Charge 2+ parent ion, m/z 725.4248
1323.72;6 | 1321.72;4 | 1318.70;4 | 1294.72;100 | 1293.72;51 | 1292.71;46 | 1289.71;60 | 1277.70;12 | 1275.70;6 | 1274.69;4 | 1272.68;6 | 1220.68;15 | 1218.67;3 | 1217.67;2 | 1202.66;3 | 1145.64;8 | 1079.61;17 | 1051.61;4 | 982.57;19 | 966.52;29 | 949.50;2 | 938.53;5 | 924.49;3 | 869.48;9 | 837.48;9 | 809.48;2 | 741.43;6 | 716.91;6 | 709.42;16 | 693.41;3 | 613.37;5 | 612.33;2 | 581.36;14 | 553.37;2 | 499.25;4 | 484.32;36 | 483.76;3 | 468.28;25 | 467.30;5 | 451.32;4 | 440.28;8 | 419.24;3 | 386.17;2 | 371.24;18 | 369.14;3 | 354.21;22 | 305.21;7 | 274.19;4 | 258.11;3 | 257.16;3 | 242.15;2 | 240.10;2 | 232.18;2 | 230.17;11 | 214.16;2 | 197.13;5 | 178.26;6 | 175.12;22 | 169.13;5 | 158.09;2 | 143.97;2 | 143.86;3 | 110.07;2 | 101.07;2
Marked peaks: 175.12 [y1+], 274.19 [y2+], 371.24 [y3+], 484.32 [y4+], 613.37 [y5+], 741.43 [y6+], 869.48 [y7+], 982.57 [y8+], 468.28 [b1+], 581.36 [b2+], 709.42 [b3+], 837.48 [b4+], 966.52 [b5+], 1079.61 [b6+], 158.09 [y1-NH3+], 257.16 [y2-NH3+], 354.21 [y3-NH3+], 467.30 [y4-NH3+], 949.50 [b5-NH3+], 440.28 [a1+], 553.37 [a2+], 809.48 [a4+], 938.53 [a5+], 1051.61 [a6+], 716.91 [precursor-NH3++], 386.17 [QQE internal], 499.25 [LQQE internal], 101.07 [immonium Q], 305.21 [cleaved tag]
Putative peptide: [TMTpro]-YLQQELPVR [99%]
Elemental formula: C60[13C]7H109N15[15N]2O18 | Theoretical neutral mass: 1448.8312 Da | Error: +2.6 ppm | Measured neutral mass: 1448.835 Da

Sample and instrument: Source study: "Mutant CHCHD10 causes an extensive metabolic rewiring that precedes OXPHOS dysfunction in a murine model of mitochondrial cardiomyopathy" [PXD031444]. Organism: Mus musculus. Sample details: material: heart. Peptides were produced with trypsin as the protease. Instrument: Orbitrap Fusion Lumos; fragmentation: HCD.